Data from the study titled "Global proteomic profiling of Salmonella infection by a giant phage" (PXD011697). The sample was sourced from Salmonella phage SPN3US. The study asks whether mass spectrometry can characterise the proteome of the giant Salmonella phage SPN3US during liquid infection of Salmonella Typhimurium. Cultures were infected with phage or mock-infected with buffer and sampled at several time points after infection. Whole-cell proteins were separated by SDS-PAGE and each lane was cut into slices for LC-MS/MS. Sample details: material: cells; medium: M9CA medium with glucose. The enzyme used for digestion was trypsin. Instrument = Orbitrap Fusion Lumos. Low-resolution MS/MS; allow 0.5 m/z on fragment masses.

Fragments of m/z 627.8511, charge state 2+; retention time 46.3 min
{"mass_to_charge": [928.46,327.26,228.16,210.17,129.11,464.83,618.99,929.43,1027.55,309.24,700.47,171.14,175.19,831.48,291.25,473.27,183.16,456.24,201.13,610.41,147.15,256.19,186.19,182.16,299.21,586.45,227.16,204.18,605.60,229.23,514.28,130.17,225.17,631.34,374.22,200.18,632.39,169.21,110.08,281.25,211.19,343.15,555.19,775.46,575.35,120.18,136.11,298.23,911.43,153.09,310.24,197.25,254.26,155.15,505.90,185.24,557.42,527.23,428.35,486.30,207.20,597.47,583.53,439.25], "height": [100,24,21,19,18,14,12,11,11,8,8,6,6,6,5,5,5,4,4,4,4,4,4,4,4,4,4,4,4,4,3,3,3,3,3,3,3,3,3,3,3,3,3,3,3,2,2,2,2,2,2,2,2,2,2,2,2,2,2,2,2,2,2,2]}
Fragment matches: y1 175.19 | y3 374.22 | y4 473.27 | y5 586.45 | y6 700.47 | y7 831.48 | y8 928.46 | y8^2 464.83 | y9 1027.55 | y9^2 514.28 | b2 228.16 | b3 327.26 | y4-NH3 456.24 | y8-NH3 911.43 | b2-H2O 210.17 | b3-H2O 309.24 | a2 200.18 | a3 299.21 | parent-H2O^2 618.99 | y8+i 929.43
Top candidate: [Acetyl]-GKVPMNIVAQR 0.80